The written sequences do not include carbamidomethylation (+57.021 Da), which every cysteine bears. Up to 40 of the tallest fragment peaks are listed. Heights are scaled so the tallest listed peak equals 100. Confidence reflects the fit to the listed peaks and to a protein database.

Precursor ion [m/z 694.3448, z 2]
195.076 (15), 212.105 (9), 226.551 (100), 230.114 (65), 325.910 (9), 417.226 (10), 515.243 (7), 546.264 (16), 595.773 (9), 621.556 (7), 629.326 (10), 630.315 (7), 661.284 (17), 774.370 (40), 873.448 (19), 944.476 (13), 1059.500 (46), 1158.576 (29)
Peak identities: y3+ +NQR (417.23), y4+ +E (546.26), y5+ +D (661.28), y6+ +I (774.37), y7+ +V (873.45), y8+ +A (944.48), y9+ +D (1059.50), y10+ +V (1158.58), b2+ +TQ (230.11), b5+ +VDA (515.24), b2-H2O+ (212.11)
Candidate: TQVDAVIDENQR
Chance of being right: 99%
PTMs: none
Molecular formula: C56H94N18O23
Calculated monoisotopic mass: 1386.6739 Da
Share of listed intensity explained: 63%
Bond coverage: 8 of 11
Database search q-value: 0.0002
Neutral mass: 1386.675 Da
Stretches of unproven order: T1-Q2, N10-R12

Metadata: In terms of species, the sample is from Fomitopsis pinicola. Proteins were proteolysed with trypsin. Acquisition instrument: Orbitrap Exploris 480.